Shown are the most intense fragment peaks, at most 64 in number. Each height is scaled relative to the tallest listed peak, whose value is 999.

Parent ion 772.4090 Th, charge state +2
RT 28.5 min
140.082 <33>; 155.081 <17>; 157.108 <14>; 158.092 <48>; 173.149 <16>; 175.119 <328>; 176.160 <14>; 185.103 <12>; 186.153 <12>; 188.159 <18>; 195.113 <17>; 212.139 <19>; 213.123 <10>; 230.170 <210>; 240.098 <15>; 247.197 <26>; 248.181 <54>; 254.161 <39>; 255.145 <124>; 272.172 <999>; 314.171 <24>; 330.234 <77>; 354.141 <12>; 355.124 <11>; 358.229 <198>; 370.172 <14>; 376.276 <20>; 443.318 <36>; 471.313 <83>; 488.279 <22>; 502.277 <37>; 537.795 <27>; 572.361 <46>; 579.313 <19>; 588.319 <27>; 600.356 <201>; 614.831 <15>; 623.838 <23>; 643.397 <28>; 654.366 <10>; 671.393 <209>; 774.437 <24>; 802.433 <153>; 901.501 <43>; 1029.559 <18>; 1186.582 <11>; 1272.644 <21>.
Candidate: [+229.1629]-QLEAMVQQDPR
Confidence in the match: very high, 99%
Also possible: nothing close
Matched intensity: 86%
Bond coverage: 9 of 10
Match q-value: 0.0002
Neutral mass: 1542.803 Da
Peak annotations: 157.108 (y(1)-H2O+), 158.092 (y(1)-NH3+), 175.119 (y(1)+), 230.170 (cleaved tag), 254.161 (y(2)-H2O+), 255.145 (y(2)-NH3+), 272.172 (y(2)+), 314.171 (int LEA), 330.234 (a(1)+), 358.229 (b(1)+), 370.172 (y(3)-NH3+), 443.318 (a(2)+), 471.313 (b(2)+), 572.361 (a(3)+), 600.356 (b(3)+), 643.397 (a(4)+), 654.366 (b(4)-NH3+), 671.393 (b(4)+), 774.437 (a(5)+), 802.433 (b(5)+), 901.501 (b(6)+), 1029.559 (b(7)+), 1186.582 (y(10)+), 1272.644 (b(9)+)

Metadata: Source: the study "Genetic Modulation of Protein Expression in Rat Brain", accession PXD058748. The sample derives from Rattus norvegicus. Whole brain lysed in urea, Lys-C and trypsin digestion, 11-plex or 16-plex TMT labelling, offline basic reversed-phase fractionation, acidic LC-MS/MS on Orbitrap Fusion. The peptides result from digestion with trypsin. Fragmentation: HCD; instrument: Orbitrap Fusion.